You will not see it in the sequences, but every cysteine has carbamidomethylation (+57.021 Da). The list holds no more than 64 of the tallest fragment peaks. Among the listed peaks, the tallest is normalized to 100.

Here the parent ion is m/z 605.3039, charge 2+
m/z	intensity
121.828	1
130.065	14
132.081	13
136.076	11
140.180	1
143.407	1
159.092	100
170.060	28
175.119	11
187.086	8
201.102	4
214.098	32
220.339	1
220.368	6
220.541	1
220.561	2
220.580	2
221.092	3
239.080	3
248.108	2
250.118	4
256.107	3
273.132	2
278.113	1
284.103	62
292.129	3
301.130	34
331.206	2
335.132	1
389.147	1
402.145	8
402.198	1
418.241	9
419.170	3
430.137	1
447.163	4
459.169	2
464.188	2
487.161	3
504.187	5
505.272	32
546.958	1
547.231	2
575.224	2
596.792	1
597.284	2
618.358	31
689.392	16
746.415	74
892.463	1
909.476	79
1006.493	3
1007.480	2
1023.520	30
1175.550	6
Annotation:
175.119,y1
331.206,y3
418.241,y4
505.272,y5
618.358,y6
689.392,y7
746.415,y8
909.476,y9
1023.520,y10
301.130,b2
464.188,b3
1006.493,y10-NH3
284.103,b2-NH3
447.163,b3-NH3
504.187,b4-NH3
575.224,b5-NH3
273.132,a2
596.792,precursor-NH3++
221.092,int YG
250.118,int NY-CO
278.113,int NY
292.129,int YGA
335.132,int NYG
136.076,immonium Y
159.092,immonium W
Proposed peptides:
#1 WNYGALSSGVR - very high
Theoretical neutral mass: 1208.5938 Da | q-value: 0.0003 | Residues whose order the peaks leave open: G9-V10

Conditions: Digestion of the proteins employed trypsin. Analysis was carried out on Orbitrap Fusion. Peaks come from MaxQuant's processed lists, in which most multiply charged fragments are given as 1+.